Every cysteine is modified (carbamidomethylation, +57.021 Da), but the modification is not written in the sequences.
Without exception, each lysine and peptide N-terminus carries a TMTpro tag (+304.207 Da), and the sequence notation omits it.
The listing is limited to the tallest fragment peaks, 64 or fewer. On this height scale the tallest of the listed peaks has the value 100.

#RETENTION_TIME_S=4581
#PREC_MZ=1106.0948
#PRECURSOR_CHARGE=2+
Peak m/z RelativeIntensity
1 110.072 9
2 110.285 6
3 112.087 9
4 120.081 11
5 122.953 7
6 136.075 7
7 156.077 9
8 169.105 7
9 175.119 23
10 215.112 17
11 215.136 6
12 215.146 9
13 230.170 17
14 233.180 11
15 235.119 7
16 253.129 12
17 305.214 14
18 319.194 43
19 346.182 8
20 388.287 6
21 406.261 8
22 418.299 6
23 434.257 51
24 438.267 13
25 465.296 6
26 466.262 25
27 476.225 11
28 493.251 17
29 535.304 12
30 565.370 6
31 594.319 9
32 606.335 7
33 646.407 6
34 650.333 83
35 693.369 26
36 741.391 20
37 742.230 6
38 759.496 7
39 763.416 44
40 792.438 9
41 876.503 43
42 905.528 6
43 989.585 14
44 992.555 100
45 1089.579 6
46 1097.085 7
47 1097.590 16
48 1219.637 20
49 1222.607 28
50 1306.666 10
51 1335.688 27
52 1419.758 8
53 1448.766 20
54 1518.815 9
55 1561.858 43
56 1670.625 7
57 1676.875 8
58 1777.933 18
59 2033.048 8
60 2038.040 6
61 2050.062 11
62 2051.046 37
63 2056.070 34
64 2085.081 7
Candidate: ETDLLLDDSLVSIFGNR (secure, 99%)
Modified residues: only the fixed ones; Formula: C91[13C]7H160N22[15N]2O33; Calculated monoisotopic mass: 2210.1755 Da; Error: -0.2 ppm; Backbone bonds with an ion: 14 of 16; Protein: Peroxiredoxin-5, mitochondrial (PRDX5, P30044); Location: 160-176; Organism: Homo sapiens; Measured neutral mass: 2210.175 Da; Residues whose order the peaks leave open: G15-N16
Peak assignments: 112.087: imm(R-NH3) | 120.081: imm(F) | 175.119: y1 | 305.214: cleaved tag | 346.182: y3 | 406.261: a1 | 434.257: b1 | 476.225: y4-NH3 | 493.251: y4 | 535.304: b2 | 606.335: y5 | 650.333: b3 | 693.369: y6 | 763.416: b4 | 792.438: y7 | 876.503: b5 | 905.528: y8 | 989.585: b6 | 992.555: y9 | 1089.579: y10-H2O | 1097.085: precursor-H2O^2+ | 1097.590: precursor-NH3^2+ | 1219.637: b8 | 1222.607: y11 | 1306.666: b9 | 1335.688: y12 | 1419.758: b10 | 1448.766: y13 | 1518.815: b11 | 1561.858: y14 | 1676.875: y15 | 1777.933: y16

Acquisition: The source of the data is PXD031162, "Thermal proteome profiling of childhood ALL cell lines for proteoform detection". Organism: Homo sapiens. Sample details: material: cells; health: childhood B cell precursor acute lymphoblastic leukemia; extract: soluble protein after heat treatment; fraction: 55. The protein sample was treated with trypsin for digestion. The spectra come from Q Exactive HF, and fragmentation was by HCD.